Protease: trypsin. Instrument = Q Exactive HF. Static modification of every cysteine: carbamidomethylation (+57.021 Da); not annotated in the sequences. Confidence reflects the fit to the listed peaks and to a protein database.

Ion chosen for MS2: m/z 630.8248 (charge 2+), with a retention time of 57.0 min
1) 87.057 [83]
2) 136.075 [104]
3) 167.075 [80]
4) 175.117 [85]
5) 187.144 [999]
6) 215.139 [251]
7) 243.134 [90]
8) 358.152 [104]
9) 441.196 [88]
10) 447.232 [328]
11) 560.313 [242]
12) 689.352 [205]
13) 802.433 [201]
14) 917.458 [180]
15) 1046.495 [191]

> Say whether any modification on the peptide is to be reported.
None to report.

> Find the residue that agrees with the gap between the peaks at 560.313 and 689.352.
The match is glutamate (E): gap 129.039, residue mass 129.043.

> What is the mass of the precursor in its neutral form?
By the relation M = (m/z − 1.00728) × 2, M is 1259.635 Da.

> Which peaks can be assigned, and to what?
187.144 a2 | 447.232 y5 | 215.139 b2 | 560.313 y6 | 689.352 y7 | 802.433 y8 | 1046.495 y10 | 917.458 y9 | 441.196 b4-H2O | 175.117 y1

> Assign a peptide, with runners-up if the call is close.
TLEDLELGASGR - very strong, 99%